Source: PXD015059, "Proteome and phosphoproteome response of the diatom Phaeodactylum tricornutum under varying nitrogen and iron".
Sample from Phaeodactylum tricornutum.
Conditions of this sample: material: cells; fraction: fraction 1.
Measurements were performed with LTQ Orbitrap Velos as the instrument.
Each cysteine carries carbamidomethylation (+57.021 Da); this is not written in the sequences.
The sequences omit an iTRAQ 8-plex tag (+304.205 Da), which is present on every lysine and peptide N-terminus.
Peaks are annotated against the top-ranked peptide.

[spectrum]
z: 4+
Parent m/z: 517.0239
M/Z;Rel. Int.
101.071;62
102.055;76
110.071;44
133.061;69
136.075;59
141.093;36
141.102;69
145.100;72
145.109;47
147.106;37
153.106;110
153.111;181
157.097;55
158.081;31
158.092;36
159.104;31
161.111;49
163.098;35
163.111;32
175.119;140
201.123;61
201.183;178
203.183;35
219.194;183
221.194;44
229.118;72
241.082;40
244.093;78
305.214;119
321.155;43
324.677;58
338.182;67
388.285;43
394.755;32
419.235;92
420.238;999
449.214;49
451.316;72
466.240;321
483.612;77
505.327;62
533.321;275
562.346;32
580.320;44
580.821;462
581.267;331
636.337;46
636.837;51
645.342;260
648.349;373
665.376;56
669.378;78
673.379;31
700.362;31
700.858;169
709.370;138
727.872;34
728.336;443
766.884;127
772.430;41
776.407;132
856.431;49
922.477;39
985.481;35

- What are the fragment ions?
  Imm-Q 101.071; Imm-E 102.055; Imm-Y 136.075; y1-NH3 158.092; y1 175.119; int(ID-CO) 201.123; int(ID) 229.118; int(DQ) 244.093; whole tag 305.214; y2-NH3 321.155; y2 338.182; b1 420.238; y3-NH3 449.214; y3 466.240; a2 505.327; b2 533.321; int(EK) 562.346; y6^2 580.821; y4 581.267; y7-H2O^2 636.337; y7-H2O^2 13C 636.837; y7^2 645.342; b3 648.349; b6^2 669.378; y8-H2O^2 700.362; y8-NH3^2 700.858; y8^2 709.370; y5 728.336; y9^2 766.884; b4 776.407

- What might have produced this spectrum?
  #1 DIDQEKFDQYR [0.99]

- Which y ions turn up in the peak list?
  y1, y2, y3, y4, y5, y6, y7, y8 and y9.